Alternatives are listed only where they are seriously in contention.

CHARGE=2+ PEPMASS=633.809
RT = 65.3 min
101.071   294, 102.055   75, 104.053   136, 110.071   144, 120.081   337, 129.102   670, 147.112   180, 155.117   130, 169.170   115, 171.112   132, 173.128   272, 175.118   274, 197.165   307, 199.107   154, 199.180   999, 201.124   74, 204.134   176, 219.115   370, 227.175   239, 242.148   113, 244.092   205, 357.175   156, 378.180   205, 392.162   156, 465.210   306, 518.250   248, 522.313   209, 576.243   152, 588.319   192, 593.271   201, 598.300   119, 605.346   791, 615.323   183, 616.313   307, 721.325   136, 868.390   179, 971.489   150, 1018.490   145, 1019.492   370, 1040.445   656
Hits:
- LLGDFQQSC[Propionamide]GK (strong, 90%)
Modified residues: propionamide on C9; Organism: Mus musculus
Fragment matches: 101.071 imm. Q; 120.081 imm. F; 129.102 y1-H2O; 147.112 y1; 199.180 a2; 204.134 y2; 227.175 b2; 378.180 y3; 465.210 y4; 576.243 y5-NH3; 593.271 y5; 721.325 y6; 868.390 y7; 1040.445 y9

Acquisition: Species sampled: Mus musculus. Sample details: strain: Pkd1 flox/flox; Pax8rtTA; TetOCre; material: primary kidney cell culture; extract: anti-Anks3 immunoprecipitate, 75 kDa gel band. Enzymatic digestion was performed using trypsin. MS used: Q Exactive Plus.